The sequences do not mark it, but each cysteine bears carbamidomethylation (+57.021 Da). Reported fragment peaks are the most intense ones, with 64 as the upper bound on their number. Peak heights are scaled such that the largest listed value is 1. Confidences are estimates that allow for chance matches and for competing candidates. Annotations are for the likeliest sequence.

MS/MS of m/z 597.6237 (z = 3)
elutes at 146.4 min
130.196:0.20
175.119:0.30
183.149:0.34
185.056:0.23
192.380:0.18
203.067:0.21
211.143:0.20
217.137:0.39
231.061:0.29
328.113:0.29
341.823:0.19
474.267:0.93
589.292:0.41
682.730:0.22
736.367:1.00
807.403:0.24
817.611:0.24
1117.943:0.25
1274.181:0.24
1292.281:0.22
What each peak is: y1 +R = 175.119; y4 +VAE = 474.267; y5 +D = 589.292; y6 +F = 736.367; y7 +A = 807.403; b2 +DD = 231.061; b3 +P = 328.113; a2 = 203.067; PL-CO internal = 183.149; PL internal = 211.143
Interpretation: DDPLTNLNTAFDVAER
Est. probability: 0.90
Modified residues: none; Theoretical neutral mass: 1789.8483 Da; Precursor error: +0.6 ppm; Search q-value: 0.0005; Protein match: Alpha-actinin-1 (Actn1, Q7TPR4); Position in protein: 199-214; Measured neutral mass: 1789.849 Da

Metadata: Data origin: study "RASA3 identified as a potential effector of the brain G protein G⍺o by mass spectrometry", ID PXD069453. The sample derives from Mus musculus. Sample conditions: material: whole brain lysate immunoprecipitate; treatment: control IgG IP; extract: gel plug in-gel tryptic digest. Cleavage enzyme: trypsin. Fragmentation: HCD; instrument: Q Exactive Plus.